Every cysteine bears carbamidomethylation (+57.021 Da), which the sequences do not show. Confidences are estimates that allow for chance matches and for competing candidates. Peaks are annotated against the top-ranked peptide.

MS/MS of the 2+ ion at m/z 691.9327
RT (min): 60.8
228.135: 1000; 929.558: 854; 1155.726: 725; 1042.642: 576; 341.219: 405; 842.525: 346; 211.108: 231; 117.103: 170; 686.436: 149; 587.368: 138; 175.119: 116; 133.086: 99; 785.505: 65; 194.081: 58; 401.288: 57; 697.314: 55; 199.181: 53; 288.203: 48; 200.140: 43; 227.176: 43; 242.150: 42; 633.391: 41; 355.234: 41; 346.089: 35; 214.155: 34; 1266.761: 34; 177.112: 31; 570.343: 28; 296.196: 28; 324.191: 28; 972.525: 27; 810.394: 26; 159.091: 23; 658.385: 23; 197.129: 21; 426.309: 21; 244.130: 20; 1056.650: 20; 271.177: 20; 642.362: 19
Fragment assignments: y1 +R = 175.12, y2 +I = 288.20, y3 +L = 401.29, y4 +W = 587.37, y5 +V = 686.44, y6 +V = 785.51, y7 +G = 842.53, y8 +S = 929.56, y9 +L = 1042.64, y10 +L = 1155.73, b2 +VQ = 228.14, b3 +L = 341.22, y2-NH3 = 271.18, y4-NH3 = 570.34, y11-NH3 = 1266.76, y11-H2O^2 = 633.39, b2-NH3 = 211.11, b3-NH3 = 324.19, a2 = 200.14, LL-CO internal = 199.18, QL-CO internal = 214.16, LL internal = 227.18, QL internal = 242.15, SGV internal = 244.13, QLL internal = 355.23, imm(W) = 159.09
ID: VQLLSGVVWLIR
P(correct): 99%
PTMs: none; Chemical formula: C66H111N17O15; Precursor mass error: +4.5 ppm; Share of listed intensity explained: 89%; Backbone bonds with an ion: 10 of 11; Protein match: N-acetylglucosamine-1-phosphodiester alpha-N-acetylglucosaminidase (NAGPA, Q9UK23); Position in protein: 196-207; Protein's organism: Homo sapiens; Observed mass: 1381.851 Da

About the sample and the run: The origin of the sample is Homo sapiens. Spectra were acquired by HCD fragmentation.